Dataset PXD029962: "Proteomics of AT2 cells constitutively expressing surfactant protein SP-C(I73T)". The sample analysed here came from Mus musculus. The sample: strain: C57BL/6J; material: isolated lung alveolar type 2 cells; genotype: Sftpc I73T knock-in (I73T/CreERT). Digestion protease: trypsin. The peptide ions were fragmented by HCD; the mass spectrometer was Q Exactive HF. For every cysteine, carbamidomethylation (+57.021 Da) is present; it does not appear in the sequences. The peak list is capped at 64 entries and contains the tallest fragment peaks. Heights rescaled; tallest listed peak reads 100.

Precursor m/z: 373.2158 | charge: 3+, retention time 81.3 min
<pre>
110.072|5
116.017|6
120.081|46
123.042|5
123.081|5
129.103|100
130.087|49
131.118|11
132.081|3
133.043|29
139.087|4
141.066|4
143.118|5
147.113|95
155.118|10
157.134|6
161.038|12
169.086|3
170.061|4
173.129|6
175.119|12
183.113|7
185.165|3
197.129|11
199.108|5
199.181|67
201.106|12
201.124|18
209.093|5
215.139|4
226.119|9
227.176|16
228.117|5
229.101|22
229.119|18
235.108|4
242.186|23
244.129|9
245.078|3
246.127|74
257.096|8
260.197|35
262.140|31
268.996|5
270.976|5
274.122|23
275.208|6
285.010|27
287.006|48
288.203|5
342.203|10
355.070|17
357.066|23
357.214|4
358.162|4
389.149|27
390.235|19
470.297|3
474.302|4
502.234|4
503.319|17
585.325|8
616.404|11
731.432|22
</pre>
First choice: ICLDILKDK [very strong]
Mods: only the fixed ones; Elemental formula: C49H88N12O15S; Precursor error: +3.8 ppm; Intensity explained: 48%; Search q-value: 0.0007; Measured neutral mass: 1116.626 Da; Order taken from the database: I1-C2
Assignments: 129.103 -> y1-H2O, 130.087 -> y1-NH3, 133.043 -> imm(C(cam)), 147.113 -> y1, 244.129 -> y2-H2O, 246.127 -> a2, 262.140 -> y2, 274.122 -> b2, 342.203 -> internal-LDI, 357.214 -> y6-H2O 2+, 389.149 -> internal-CLD, 390.235 -> y3, 470.297 -> internal-DILK, 502.234 -> b4, 503.319 -> y4, 616.404 -> y5, 731.432 -> y6